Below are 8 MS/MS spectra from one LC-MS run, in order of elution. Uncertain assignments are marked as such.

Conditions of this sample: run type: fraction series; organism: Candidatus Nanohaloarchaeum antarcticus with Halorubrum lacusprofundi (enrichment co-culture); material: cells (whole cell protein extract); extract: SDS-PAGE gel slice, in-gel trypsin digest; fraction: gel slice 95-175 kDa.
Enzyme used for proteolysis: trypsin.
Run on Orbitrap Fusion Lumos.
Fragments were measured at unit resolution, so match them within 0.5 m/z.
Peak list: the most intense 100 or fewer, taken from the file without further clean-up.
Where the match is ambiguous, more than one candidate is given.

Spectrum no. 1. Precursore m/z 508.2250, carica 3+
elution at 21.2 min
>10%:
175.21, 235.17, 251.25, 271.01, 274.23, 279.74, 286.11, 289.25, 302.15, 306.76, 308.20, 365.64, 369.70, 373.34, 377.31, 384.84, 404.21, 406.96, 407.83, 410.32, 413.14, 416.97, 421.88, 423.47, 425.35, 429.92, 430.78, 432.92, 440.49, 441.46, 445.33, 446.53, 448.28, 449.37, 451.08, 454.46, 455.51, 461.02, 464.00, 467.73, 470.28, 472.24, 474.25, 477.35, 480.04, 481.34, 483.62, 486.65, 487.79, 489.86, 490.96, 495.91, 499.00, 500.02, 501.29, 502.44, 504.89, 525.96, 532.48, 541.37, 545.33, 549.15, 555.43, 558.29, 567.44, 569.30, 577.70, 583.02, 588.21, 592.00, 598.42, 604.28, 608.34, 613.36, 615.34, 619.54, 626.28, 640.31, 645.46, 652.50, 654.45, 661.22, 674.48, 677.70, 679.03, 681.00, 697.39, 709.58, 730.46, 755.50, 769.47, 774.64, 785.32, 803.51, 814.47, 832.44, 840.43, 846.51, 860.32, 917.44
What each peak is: -
Matches: none found

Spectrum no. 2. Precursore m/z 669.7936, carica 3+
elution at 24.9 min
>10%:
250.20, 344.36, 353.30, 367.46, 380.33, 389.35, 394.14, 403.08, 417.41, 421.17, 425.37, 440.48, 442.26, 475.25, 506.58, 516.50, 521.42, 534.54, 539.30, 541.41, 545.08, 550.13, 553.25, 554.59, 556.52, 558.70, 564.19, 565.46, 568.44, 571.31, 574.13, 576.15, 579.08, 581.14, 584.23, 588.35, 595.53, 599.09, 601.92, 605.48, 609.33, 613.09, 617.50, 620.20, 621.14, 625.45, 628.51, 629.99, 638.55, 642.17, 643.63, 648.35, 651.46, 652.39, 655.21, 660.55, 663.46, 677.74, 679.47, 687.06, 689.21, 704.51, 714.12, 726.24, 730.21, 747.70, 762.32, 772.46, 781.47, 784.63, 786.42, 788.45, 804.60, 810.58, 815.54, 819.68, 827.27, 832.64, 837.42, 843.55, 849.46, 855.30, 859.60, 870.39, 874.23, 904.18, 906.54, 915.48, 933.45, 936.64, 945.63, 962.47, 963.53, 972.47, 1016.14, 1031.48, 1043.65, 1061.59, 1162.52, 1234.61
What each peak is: -
Matches: not identified

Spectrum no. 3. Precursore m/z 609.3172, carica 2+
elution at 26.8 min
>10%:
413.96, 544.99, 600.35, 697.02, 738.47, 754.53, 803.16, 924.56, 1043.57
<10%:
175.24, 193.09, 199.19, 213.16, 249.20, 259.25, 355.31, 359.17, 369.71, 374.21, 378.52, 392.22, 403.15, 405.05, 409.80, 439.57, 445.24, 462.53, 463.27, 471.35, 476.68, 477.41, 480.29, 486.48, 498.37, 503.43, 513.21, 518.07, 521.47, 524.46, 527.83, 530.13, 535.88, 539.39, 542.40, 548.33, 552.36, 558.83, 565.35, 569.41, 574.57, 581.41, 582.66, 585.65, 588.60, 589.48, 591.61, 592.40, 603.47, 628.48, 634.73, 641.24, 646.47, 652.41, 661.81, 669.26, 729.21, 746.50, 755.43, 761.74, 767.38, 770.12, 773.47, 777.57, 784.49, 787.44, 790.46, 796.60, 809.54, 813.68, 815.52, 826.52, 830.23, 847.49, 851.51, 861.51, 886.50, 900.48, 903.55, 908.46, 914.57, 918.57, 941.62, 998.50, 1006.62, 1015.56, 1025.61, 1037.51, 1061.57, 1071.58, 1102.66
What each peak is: y1 (175.24) | a2 (249.20) | b3-H2O (374.21) | b3 (392.22) | y3 (403.15) | y7²⁺ (413.96) | b4-H2O (445.24) | b4 (463.27) | y9²⁺ (544.99) | precursor-H2O²⁺ (600.35) | y6-NH3 (738.47) | b7 (815.52) | b8 (914.57) | y8-NH3 (924.56) | y8 (941.62) | b9 (1043.57) | y9-NH3 (1071.58)
Matches:
  EFDAPVRVER: 0.98

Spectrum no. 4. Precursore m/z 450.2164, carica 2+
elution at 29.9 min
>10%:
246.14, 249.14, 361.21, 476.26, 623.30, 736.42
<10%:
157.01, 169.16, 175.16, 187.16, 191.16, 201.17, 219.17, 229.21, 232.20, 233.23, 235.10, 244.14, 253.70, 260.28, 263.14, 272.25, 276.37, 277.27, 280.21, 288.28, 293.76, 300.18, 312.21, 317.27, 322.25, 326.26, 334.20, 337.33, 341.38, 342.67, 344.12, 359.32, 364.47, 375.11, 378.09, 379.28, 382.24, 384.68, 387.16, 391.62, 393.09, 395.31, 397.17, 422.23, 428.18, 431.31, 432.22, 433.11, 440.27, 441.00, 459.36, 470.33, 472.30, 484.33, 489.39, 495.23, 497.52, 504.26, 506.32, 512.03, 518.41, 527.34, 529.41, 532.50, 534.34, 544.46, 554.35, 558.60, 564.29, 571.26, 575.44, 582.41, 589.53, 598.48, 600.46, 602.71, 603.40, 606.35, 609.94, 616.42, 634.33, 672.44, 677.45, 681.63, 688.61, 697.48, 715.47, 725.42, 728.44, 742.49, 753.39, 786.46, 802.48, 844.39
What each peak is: y1 (175.16) | y2 (246.14) | a2 (249.14) | b2 (277.27) | y3 (361.21) | y4-NH3 (459.36) | y4 (476.26) | y5-NH3 (606.35) | y5 (623.30) | y6 (736.42)
Matches:
  YLFDDAR: 0.95

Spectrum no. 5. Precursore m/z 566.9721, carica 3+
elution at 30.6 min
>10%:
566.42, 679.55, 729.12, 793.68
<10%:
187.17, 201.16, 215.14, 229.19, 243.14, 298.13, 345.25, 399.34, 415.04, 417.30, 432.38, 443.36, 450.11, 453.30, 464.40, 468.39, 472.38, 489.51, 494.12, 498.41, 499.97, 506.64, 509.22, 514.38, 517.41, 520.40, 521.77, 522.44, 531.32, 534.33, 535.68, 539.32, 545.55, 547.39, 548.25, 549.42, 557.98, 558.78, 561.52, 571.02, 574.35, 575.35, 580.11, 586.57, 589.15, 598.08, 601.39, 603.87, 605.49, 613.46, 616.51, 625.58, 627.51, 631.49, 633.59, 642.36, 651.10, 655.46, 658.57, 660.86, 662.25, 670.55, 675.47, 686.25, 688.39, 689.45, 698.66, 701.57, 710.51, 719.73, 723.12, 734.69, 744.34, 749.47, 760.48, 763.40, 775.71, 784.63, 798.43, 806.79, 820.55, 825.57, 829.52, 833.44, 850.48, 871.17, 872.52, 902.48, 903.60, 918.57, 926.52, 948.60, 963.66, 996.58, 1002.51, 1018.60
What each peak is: a2 (215.14) | b2 (243.14) | y9²⁺ (521.77) | y10²⁺ (586.57) | y5 (601.39) | y12²⁺ (679.55) | y13²⁺ (729.12) | y14-H2O²⁺ (784.63) | y14²⁺ (793.68)
Matches:
  LEVGEEVGREELLAR: 0.95

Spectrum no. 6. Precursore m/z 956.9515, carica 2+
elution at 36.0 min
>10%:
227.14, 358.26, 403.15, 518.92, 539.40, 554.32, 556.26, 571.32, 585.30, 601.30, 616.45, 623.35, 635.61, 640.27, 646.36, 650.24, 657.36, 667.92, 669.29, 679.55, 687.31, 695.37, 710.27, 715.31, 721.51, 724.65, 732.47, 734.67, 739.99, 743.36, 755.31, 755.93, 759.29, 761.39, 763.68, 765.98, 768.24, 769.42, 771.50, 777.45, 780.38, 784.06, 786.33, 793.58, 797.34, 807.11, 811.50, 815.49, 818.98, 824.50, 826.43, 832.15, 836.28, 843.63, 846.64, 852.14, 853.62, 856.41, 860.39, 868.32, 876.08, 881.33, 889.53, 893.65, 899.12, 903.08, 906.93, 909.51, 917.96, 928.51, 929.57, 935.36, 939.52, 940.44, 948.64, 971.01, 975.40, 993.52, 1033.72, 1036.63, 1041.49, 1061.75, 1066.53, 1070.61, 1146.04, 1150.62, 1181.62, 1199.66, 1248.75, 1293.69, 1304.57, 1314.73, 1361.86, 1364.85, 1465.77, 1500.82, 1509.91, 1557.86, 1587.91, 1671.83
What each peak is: y5 (403.15) | a5 or y6-H2O (571.32) | y7 (646.36) | y8-H2O (743.36) | y8 (761.39) | a7 (815.49) | b7-NH3 (826.43) | y9 (860.39) | a8 (928.51) | b8-NH3 (939.52) | b8-NH3 M+1 (940.44) | y11 (1070.61) | y12-H2O (1181.62) | y12 (1199.66) | y13 (1314.73) | y14 (1500.82) | y15 (1557.86) | y16 (1671.83)
Matches:
  IQNGWDEIPVDGWGGGGR: 0.95

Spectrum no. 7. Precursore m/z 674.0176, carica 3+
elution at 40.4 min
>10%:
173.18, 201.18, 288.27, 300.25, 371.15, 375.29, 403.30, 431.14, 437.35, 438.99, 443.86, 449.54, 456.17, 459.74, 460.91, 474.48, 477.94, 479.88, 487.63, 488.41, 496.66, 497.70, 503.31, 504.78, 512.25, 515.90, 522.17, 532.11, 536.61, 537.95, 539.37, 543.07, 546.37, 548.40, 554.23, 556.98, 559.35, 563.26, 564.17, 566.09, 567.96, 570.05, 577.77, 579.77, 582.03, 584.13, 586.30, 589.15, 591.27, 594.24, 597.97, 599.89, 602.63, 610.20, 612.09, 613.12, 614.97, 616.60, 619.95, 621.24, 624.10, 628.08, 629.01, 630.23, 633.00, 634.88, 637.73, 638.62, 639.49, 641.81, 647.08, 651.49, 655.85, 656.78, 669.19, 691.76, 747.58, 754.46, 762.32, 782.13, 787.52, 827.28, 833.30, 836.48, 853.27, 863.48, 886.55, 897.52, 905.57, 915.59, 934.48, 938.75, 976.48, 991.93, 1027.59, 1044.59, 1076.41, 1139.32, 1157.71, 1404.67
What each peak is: a2 (173.18) | b2 (201.18) | b3 (300.25) | y3 (375.29) | y4 (488.41) | y5 (559.35) | y14²⁺ (782.13) | y7 (787.52) | b9 (863.48) | y8-H2O (897.52) | y8 (915.59) | b10 (976.48) | y9 (1044.59) | y10 (1157.71) | y12 (1404.67)
Matches:
  TVVASGTSC(+57.02)LEQLDALLSR: 0.99

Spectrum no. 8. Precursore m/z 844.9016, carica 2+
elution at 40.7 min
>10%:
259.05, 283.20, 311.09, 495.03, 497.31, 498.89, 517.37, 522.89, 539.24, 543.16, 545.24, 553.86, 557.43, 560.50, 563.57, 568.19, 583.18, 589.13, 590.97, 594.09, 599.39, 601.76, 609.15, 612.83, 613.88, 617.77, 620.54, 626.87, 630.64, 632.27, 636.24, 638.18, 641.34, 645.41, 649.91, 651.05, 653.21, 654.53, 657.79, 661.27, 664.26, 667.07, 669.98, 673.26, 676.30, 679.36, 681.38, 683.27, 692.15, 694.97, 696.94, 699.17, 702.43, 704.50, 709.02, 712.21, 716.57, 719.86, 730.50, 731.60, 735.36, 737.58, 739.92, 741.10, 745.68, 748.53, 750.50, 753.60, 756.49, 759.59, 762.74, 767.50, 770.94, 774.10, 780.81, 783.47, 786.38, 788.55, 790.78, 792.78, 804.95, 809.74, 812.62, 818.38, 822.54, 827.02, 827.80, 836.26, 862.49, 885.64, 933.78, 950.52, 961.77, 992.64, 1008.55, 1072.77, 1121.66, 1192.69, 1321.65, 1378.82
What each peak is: a2 (283.20) | b2 (311.09) | b4 (497.31) | y4 (517.37) | b5 (568.19) | y5 (664.26) | b6 (681.38) | y6 (735.36) | y7 (822.54) | precursor-H2O²⁺ (836.26) | y8 (1008.55) | y9 (1121.66) | y10 (1192.69) | y11 (1321.65) | y12 (1378.82)
Matches:
  M(+15.99)YGEALWSAFQELK: 0.98